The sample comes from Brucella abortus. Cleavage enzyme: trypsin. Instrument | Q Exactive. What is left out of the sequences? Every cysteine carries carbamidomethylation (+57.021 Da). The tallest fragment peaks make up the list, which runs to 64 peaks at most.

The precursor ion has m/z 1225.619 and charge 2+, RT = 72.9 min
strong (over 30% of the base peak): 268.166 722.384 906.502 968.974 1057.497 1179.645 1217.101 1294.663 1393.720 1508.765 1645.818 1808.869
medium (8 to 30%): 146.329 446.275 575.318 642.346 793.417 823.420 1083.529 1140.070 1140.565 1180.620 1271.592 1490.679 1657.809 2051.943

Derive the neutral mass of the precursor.
It is 2449.223 Da, since (m/z − 1.00728) × 2 gives that value.

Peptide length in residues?
The peptide has 23 residues.

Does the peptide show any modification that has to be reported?
No, nothing to report.

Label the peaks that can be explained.
268.166 b3-18
446.275 y4
575.318 y5
642.346 b7
722.384 y6
793.417 y7
823.420 y15^2
906.502 y8
968.974 y18^2
1057.497 b10
1179.645 y11
1217.101 precursor-17^2
1271.592 b12
1294.663 y12
1393.720 y13
1508.765 y14
1645.818 y15
1657.809 b16
1808.869 y16
2051.943 y19

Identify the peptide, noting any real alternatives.
- ATLIDGAYHDVDSSVLAFEIASR (99%)

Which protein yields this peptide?
Elongation factor G (fusA, Q57CQ5), residues 567 to 589.